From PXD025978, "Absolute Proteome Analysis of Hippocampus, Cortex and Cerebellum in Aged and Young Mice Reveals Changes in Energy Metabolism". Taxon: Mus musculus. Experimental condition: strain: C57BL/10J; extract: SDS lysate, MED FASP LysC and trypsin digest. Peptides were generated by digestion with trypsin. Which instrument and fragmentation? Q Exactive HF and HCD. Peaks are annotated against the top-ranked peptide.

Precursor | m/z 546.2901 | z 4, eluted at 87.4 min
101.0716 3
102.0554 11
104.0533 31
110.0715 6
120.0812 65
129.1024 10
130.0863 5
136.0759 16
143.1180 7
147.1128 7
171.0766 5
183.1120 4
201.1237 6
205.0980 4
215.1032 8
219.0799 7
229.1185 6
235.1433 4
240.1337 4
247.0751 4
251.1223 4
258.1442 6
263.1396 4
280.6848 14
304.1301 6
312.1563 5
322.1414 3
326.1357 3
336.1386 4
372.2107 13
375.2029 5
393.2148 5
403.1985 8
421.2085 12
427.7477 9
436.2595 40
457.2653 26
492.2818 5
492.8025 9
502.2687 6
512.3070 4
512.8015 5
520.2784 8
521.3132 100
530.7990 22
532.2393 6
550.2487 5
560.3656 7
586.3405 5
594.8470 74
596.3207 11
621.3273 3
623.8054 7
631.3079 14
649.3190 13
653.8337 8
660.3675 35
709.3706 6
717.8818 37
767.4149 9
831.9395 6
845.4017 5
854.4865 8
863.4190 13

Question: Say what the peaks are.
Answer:
- 102.0554: immonium E
- 104.0533: immonium M
- 120.0812: immonium F
- 129.1024: a2
- 130.0863: y1-17
- 136.0759: immonium Y
- 147.1128: y1
- 201.1237: internal VE-28
- 205.0980: internal FG
- 215.1032: internal VD
- 219.0799: internal DM-28
- 229.1185: internal VE
- 235.1433: internal YV-28
- 240.1337: b3-18
- 247.0751: internal DM
- 258.1442: b3
- 263.1396: internal YV
- 280.6848: y4^2
- 304.1301: internal GTY-18
- 312.1563: internal PVD
- 322.1414: internal GTY
- 336.1386: internal MFG
- 393.2148: a4
- 403.1985: b4-18
- 421.2085: b4
- 427.7477: y7-17^2
- 436.2595: y7^2
- 492.2818: a5
- 492.8025: y8^2
- 502.2687: b5-18
- 512.3070: y9-18^2
- 512.8015: y9-17^2
- 520.2784: b5
- 521.3132: y9^2
- 560.3656: y4
- 594.8470: y10^2
- 621.3273: a6
- 631.3079: b6-18
- 649.3190: b6
- 660.3675: y11^2
- 709.3706: y12-17^2
- 717.8818: y12^2
- 767.4149: y13^2
- 831.9395: y14^2
- 845.4017: b8-18
- 854.4865: y7-17
- 863.4190: b8

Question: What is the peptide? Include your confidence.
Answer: VGTYVEVDMFGLPVDTRRK
Confidence: 99%

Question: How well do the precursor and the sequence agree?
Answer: Compared with the calculated m/z (546.2886), the error amounts to +2.8 ppm.

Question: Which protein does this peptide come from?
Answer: 1-phosphatidylinositol 4,5-bisphosphate phosphodiesterase beta-1 (Plcb1, Q9Z1B3), residues 693 to 711; number of other genes with the same peptide: 1.

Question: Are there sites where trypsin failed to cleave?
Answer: Number missed: 2, directly after R17 and R18.